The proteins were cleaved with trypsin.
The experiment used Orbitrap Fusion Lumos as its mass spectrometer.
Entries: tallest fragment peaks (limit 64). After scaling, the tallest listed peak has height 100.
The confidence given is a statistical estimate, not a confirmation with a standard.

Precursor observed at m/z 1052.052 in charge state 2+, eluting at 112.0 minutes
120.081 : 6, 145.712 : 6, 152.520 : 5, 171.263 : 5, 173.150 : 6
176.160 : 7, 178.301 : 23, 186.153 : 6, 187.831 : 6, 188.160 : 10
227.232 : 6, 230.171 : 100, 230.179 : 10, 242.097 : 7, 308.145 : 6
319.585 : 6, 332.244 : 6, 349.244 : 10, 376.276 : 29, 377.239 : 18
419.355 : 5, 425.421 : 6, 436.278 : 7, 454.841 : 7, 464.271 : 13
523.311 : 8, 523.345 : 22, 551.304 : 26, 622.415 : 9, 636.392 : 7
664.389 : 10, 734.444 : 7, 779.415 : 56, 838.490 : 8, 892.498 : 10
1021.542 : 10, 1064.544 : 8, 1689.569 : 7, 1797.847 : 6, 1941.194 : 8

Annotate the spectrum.
120.081 imm. F, 230.171 intact tag, 349.244 a1, 376.276 y1, 377.239 b1, 436.278 a2, 464.271 b2, 523.311 a3, 523.345 y2, 551.304 b3, 622.415 y3, 636.392 a4, 664.389 b4, 779.415 b5, 838.490 y5, 892.498 b6, 1021.542 b7, 1064.544 y7-H2O

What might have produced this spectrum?
[+229.1629]-FSSLDLEEDSEVFK[+229.1629] [confident, 99%]

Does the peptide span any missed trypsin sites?
The peptide contains none.

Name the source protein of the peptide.
PDZ and LIM domain protein 2 (Pdlim2, Q8R1G6), residues 208 to 221.

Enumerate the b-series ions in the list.
b1, b2, b3, b4, b5, b6 and b7.

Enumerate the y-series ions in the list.
y1, y2, y3 and y5.